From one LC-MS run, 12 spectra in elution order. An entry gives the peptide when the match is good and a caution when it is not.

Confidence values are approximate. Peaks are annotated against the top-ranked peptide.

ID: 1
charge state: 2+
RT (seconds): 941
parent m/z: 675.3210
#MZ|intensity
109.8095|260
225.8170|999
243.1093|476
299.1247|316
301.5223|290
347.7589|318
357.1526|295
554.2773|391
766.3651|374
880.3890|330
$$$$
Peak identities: y7 at 880.3890
Call: ALVDAFEQDEGR
Probability: 50%
Lower-ranked matches: anything else (50%)

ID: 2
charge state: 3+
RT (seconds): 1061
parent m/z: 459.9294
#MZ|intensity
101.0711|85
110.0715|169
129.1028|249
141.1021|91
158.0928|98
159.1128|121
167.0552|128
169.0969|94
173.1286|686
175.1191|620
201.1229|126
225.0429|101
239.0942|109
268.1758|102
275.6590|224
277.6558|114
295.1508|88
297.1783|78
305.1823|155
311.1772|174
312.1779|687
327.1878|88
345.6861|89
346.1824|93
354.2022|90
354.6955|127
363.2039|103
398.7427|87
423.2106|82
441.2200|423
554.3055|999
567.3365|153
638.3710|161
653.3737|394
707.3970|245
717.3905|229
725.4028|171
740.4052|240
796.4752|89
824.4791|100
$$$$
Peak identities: y1 at 175.1191; y1-NH3 at 158.0928
Call: SRGGIAASRVFTR
Probability: 25%
Lower-ranked matches: anything else (75%)

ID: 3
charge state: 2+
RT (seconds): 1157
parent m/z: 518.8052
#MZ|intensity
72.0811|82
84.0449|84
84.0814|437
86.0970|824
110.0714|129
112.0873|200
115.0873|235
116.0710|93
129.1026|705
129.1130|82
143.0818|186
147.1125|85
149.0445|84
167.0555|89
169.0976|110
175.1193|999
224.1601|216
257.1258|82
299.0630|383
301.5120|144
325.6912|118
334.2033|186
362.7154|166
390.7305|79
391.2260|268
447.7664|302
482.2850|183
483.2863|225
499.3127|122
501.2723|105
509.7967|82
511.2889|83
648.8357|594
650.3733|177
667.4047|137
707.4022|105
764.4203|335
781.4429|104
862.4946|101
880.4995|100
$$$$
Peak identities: y1 at 175.1193; y4 at 499.3127; y6 at 667.4047; y6 2+ at 334.2033; y7 2+ at 362.7154; y8 at 781.4429; y8 2+ at 391.2260; y9 2+ at 447.7664; y10 2+ at 483.2863; b2 at 143.0818; b10 at 862.4946; y4-NH3 at 482.2850; y6-NH3 at 650.3733; y6-NH3 2+ at 325.6912; y7-NH3 at 707.4022; y8-NH3 at 764.4203; a2 at 115.0873; p-H2O 2+ at 509.7967; internal PA at 169.0976; immonium L/I at 86.0970; immonium R-NH3 at 112.0873; immonium R at 129.1130
Call: AALGGPAPARR
Probability: 99%
Backbone bonds with an ion: 7 of 10
Species: Streptomyces peucetius

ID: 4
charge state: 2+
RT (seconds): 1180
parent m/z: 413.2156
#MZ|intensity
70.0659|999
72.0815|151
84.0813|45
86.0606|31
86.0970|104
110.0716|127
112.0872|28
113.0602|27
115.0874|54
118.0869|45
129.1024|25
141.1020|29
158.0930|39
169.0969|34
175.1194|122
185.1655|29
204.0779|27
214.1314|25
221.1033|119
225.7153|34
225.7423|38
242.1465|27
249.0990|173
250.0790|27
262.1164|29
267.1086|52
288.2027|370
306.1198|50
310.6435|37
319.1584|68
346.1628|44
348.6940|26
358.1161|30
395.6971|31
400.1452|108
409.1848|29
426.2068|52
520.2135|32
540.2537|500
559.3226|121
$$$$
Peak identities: y1 at 118.0869; b2 at 214.1314; b4 at 426.2068; b5 at 540.2537; b6 2+ at 319.1584; b4-NH3 at 409.1848; b5-NH3 2+ at 262.1164; b6-NH3 2+ at 310.6435; b7-NH3 2+ at 346.1628; internal PA-CO at 141.1020; internal PA at 169.0969; immonium P at 70.0659; immonium V at 72.0815; immonium R-NH3 at 112.0872
Call: GRPDNPAV
Probability: 65%
Lower-ranked matches: EHGVDLR (15%); anything else (20%)

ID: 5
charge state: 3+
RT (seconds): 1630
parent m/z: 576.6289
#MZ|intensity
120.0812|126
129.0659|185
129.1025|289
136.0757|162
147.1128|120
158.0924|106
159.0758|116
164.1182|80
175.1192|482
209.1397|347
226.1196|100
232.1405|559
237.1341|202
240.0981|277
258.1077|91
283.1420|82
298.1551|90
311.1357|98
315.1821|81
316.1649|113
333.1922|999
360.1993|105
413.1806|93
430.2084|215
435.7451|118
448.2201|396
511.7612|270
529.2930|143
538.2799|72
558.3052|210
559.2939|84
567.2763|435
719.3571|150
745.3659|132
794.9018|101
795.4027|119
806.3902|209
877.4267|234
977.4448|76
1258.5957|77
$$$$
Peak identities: y1 at 175.1192; y7 2+ at 435.7451; y1-NH3 at 158.0924; a2 at 159.0758
Call: DAEAVRTDAERLPER
Probability: 60%
Lower-ranked matches: anything else (40%)

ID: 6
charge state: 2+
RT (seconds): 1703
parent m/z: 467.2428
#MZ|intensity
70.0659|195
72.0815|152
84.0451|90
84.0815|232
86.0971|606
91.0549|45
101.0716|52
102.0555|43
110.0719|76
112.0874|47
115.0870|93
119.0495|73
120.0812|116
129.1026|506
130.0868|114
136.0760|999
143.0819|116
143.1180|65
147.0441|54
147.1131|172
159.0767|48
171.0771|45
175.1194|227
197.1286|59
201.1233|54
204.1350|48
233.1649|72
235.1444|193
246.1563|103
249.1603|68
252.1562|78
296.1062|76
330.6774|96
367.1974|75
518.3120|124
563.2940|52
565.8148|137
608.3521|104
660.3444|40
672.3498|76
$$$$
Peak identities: y1 at 175.1194; y4 at 518.3120; b2 at 143.0819; a2 at 115.0870; immonium P at 70.0659; immonium V at 72.0815; immonium R-NH3 at 112.0874; immonium F at 120.0812
Call: AAASDPVFR
Probability: 35%
Lower-ranked matches: anything else (65%)

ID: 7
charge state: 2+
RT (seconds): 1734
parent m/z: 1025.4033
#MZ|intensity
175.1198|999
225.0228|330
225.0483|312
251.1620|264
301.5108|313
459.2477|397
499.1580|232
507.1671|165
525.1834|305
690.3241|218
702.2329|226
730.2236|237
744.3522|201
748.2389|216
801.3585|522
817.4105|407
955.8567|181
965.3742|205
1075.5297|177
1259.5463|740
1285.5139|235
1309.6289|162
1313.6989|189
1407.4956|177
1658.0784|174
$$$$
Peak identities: none made
Call: unassigned

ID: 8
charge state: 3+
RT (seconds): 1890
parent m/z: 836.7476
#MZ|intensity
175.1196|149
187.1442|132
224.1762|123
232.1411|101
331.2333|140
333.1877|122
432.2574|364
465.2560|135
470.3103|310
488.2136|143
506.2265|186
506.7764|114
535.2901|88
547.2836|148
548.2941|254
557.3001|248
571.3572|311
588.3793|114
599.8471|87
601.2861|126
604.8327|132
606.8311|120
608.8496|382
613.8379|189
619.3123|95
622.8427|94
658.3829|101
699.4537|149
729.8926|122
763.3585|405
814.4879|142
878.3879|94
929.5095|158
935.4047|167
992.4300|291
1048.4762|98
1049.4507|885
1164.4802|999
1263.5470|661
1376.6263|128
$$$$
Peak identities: none made
Call: no peptide assigned

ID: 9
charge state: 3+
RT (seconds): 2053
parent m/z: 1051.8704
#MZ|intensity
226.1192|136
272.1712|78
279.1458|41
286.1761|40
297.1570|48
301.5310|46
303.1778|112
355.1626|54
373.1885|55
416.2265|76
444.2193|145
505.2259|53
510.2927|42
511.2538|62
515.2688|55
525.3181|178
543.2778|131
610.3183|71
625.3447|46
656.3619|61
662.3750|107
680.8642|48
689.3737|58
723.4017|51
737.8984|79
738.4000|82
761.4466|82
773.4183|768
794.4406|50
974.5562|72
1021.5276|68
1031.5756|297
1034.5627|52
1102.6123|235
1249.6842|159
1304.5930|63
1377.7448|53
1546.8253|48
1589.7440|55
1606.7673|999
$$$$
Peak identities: none made
Call: no confident match

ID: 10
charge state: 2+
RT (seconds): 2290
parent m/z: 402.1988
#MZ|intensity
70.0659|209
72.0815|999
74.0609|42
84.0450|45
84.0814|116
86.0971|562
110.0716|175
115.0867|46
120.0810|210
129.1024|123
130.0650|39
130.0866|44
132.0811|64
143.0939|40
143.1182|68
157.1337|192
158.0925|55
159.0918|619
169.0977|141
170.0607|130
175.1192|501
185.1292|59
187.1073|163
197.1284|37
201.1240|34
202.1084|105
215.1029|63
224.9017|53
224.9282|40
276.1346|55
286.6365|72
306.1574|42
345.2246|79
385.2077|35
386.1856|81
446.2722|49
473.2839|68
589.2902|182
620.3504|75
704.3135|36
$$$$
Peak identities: y1 at 175.1192; y5 at 589.2902; y6 at 704.3135; b2 at 215.1029; y1-NH3 at 158.0925; y5-NH3 2+ at 286.6365; a2 at 187.1073; immonium V at 72.0815; immonium L/I at 86.0971
Call: VDDADLR
Probability: 25%
Lower-ranked matches: anything else (75%)

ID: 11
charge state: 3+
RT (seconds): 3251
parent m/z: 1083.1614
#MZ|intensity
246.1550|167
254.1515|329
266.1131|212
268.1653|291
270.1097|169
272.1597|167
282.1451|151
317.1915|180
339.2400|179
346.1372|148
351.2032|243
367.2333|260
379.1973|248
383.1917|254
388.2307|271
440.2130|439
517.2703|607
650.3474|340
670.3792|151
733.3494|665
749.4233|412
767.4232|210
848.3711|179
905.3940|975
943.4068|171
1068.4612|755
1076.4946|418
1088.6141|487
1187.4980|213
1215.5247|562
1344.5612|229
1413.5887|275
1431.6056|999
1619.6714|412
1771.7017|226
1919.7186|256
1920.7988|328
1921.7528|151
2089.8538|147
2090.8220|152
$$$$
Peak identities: none made
Call: unknown

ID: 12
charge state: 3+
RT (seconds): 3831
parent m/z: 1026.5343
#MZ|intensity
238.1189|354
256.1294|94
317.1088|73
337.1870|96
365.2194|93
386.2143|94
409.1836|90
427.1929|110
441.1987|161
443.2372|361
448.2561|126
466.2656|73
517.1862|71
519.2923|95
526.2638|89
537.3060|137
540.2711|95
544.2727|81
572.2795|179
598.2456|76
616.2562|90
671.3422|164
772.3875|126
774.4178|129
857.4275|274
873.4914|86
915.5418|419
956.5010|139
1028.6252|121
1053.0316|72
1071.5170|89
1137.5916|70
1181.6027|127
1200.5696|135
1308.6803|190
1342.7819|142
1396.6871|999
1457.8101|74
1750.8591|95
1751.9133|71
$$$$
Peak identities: none made
Call: no confident match

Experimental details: The specimen is from Streptomyces peucetius subsp. caesius. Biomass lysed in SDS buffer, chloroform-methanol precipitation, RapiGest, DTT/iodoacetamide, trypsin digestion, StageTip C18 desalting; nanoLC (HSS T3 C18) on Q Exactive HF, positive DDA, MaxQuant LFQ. Digestion: trypsin. Which instrument and fragmentation? Q Exactive HF and HCD.